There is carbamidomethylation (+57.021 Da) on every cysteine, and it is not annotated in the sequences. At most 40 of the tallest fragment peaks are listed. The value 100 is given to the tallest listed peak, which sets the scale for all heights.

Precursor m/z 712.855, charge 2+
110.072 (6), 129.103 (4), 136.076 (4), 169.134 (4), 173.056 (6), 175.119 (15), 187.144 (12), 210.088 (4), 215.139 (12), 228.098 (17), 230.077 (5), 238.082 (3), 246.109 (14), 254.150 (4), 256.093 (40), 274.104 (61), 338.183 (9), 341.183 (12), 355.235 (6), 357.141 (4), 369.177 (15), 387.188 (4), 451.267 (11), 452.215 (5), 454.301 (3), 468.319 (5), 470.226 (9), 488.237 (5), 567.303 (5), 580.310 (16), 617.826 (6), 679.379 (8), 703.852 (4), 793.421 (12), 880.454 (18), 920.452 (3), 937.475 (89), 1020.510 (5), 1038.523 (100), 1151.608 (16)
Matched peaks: 175.119 = y1+ +R, 338.183 = y2+ +Y, 451.267 = y3+ +L, 580.310 = y4+ +E, 679.379 = y5+ +V, 793.421 = y6+ +N, 880.454 = y7+ +S, 937.475 = y8+ +G, 1038.523 = y9+ +T, 1151.608 = y10+ +L, 173.056 = b2+ +DG, 274.104 = b3+ +T, 387.188 = b4+ +L, 488.237 = b5+ +T, 920.452 = y8-NH3+, 1020.510 = y9-H2O+, 567.303 = y10-H2O++, 617.826 = y11-H2O++, 256.093 = b3-H2O+, 369.177 = b4-H2O+, 470.226 = b5-H2O+, 246.109 = a3+, 703.852 = p-H2O++, 187.144 = int(TL-CO), 215.139 = int(TL), 136.076 = immonium Y
Shortlist:
1) DGTLTGSNVELYR | secure, 99%
PTMs: none
Chemical formula: C60H97N17O23
Monoisotopic mass: 1423.6943 Da
Intensity explained: 86%
Bonds covered: 11 of 12
Protein match: 1-(5-phosphoribosyl)-5-[(5-phosphoribosylamino)methylideneamino] imidazole-4-carboxamide isomerase 1 (hisA1, Q7N6I4)
Position in protein: 176-188
Protein's organism: Photorhabdus laumondii

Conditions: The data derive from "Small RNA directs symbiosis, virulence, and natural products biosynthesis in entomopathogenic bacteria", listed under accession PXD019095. The material is from Photorhabdus laumondii. The study examines how the Hfq-dependent small RNA ArcZ controls specialized metabolite production in entomopathogenic bacteria by base-pairing with the mRNA of the repressor HexA. Label-free proteomics of bacterial cell pellets was used alongside transcriptomics to describe the regulon. Enzymatic digestion was performed using trypsin. Data were collected on Q Exactive.